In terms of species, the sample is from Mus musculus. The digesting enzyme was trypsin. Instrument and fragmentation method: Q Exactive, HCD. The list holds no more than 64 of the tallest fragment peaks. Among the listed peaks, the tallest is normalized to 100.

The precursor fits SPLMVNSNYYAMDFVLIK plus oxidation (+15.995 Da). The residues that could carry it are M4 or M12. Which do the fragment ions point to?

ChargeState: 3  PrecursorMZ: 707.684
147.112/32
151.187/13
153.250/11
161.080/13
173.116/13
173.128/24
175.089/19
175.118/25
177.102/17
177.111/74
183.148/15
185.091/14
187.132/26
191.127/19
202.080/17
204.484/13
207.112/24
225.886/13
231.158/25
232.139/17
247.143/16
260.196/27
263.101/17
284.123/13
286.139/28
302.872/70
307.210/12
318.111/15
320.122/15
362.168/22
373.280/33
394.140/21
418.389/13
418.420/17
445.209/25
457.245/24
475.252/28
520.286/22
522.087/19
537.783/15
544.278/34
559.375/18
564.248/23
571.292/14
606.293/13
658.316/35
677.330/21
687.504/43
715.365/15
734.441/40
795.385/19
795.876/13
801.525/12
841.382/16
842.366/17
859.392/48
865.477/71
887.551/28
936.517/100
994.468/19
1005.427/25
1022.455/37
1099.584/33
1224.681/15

site: M4 | peptide: SPLM[Oxidation]VNSNYYAMDFVLIK. Judged by b8 at 859.392, y7 at 865.477 and y8 at 936.517, the fit is to M4 and not to M12.

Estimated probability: 0.99
Fragment assignments: 147.112 [y1], 185.091 [b2], 260.196 [y2], 318.111 [internal AMD], 362.168 [internal DFV], 373.280 [y3], 394.140 [internal MDF], 445.209 [b4], 457.245 [internal PLM[Oxidation]V], 475.252 [internal DFVL], 544.278 [b5], 571.292 [internal PLM[Oxidation]VN], 658.316 [b6], 734.441 [y6], 841.382 [b8-18], 842.366 [b8-17], 859.392 [b8], 865.477 [y7], 936.517 [y8], 1005.427 [b9-17], 1022.455 [b9], 1099.584 [y9]